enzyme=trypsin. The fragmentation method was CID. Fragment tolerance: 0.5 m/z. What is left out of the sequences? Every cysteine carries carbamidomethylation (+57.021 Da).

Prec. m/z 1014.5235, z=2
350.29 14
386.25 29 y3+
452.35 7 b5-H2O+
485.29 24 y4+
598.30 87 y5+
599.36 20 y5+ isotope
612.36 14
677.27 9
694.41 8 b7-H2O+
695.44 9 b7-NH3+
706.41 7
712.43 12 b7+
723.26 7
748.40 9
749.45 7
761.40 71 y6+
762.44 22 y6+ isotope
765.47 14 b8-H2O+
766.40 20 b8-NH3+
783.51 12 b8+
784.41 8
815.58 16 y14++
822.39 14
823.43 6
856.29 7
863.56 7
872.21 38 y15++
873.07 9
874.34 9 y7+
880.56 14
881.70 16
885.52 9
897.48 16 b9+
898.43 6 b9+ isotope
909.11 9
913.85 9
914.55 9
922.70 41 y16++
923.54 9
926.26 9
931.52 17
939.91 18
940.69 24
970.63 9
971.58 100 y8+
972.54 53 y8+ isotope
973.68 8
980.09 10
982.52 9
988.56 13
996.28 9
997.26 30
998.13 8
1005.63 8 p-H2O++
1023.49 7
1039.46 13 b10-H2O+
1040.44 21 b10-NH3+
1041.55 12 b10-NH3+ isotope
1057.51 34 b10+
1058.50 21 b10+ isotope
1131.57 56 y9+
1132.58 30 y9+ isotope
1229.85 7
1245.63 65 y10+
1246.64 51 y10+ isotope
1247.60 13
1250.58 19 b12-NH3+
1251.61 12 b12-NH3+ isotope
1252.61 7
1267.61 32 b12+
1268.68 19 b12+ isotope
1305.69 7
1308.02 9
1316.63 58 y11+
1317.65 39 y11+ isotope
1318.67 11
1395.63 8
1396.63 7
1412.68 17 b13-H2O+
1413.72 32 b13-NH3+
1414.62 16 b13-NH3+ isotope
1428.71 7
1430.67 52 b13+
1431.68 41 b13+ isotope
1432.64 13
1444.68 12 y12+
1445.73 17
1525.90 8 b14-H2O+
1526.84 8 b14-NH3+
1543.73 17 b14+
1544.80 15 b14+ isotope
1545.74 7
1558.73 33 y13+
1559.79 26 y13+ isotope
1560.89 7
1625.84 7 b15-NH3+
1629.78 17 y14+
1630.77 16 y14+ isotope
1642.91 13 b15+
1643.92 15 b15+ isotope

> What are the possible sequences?
AITIANQANCPLYIVHVM 99%

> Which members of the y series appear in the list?
y3, y4, y5, y6, y7, y8, y9, y10, y11, y12, y13, y14, y15 and y16.

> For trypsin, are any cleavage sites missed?
Count: 0.

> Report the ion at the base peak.
At m/z 971.58: y8+, corresponding to the last 8 residues (PLYIVHVM), charge 1+.